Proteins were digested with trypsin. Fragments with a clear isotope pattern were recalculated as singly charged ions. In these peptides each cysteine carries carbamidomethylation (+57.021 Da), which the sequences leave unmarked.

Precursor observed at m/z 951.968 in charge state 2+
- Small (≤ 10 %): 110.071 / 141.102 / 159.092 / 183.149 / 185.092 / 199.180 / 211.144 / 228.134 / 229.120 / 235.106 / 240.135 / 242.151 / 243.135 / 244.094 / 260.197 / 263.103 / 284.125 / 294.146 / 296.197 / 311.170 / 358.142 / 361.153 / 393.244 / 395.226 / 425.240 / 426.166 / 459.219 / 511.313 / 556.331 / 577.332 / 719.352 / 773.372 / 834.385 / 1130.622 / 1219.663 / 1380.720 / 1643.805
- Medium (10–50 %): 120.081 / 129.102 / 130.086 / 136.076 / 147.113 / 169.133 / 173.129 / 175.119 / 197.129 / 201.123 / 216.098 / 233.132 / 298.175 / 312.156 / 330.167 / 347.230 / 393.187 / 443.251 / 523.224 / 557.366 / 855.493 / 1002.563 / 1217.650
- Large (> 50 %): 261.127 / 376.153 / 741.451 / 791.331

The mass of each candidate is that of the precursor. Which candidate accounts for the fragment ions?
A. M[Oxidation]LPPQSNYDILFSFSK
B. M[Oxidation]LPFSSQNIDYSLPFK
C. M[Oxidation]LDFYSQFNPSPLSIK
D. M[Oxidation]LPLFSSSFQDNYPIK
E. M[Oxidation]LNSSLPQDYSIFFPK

C, namely M[Oxidation]LDFYSQFNPSPLSIK.

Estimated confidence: almost certain
Fragment annotation: 120.081 imm F, 129.102 y_1-18, 130.086 y_1-17, 136.076 imm Y, 147.113 y_1, 173.129 int(LS-28), 183.149 int(PL-28), 185.092 int(PS), 197.129 b_2-64, 201.123 int(LS), 211.144 int(PL), 216.098 int(SQ), 229.120 int(LD), 233.132 a_2, 235.106 int(DF-28), 260.197 y_2, 261.127 b_2, 263.103 int(DF), 298.175 int(SPL), 312.156 b_3-64, 347.230 y_3, 358.142 b_3-18, 376.153 b_3, 426.166 int(DFY), 523.224 b_4, 557.366 y_5, 741.451 y_7, 855.493 y_8, 1002.563 y_9, 1130.622 y_10, 1217.650 y_11, 1380.720 y_12